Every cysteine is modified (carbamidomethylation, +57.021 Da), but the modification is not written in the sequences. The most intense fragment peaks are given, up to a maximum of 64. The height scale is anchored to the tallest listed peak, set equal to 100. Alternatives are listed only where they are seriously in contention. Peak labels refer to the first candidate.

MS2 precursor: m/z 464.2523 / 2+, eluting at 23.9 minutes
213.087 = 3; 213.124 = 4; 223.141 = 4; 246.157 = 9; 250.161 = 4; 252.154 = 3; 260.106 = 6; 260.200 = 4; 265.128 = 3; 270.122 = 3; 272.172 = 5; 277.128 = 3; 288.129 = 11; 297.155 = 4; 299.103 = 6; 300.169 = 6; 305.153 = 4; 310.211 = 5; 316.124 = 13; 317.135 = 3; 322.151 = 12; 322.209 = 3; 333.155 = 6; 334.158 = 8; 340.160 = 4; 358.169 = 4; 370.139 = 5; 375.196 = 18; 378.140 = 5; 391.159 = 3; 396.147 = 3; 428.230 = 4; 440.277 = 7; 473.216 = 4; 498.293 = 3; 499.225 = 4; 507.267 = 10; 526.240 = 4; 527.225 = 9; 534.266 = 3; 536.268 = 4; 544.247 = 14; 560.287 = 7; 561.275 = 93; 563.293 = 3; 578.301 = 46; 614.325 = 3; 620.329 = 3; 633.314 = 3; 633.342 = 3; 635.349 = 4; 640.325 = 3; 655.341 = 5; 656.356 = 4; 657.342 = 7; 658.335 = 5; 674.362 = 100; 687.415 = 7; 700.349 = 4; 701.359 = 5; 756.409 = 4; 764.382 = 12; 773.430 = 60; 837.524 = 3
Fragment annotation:
m/z 246.16: y2
m/z 375.20: y3
m/z 561.28: y4
m/z 674.36: y5
m/z 773.43: y6
m/z 358.17: y3-NH3
m/z 544.25: y4-NH3
m/z 656.36: y5-H2O
m/z 657.34: y5-NH3
m/z 756.41: y6-NH3
m/z 300.17: LW internal
m/z 310.21: PVL internal
Rank 1: GPVLWEAR
Match probability: 99%
Chemical formula: C43H66N12O11 | Precursor mass error: -7.9 ppm | Explained intensity: 52% | Bond coverage: 5 of 7 | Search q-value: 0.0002 | Taxon: Mus musculus | Measured neutral mass: 926.490 Da | Order not fixed by the main ion series: G1-P2, A7-R8

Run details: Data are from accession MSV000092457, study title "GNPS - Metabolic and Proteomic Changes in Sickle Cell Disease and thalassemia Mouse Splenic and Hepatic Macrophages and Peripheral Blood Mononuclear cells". Taxon: Mus musculus. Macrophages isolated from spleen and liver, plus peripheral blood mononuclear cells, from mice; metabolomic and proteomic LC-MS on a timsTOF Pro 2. The proteins had been digested by trypsin. The experiment used timsTOF Pro 2 as its mass spectrometer.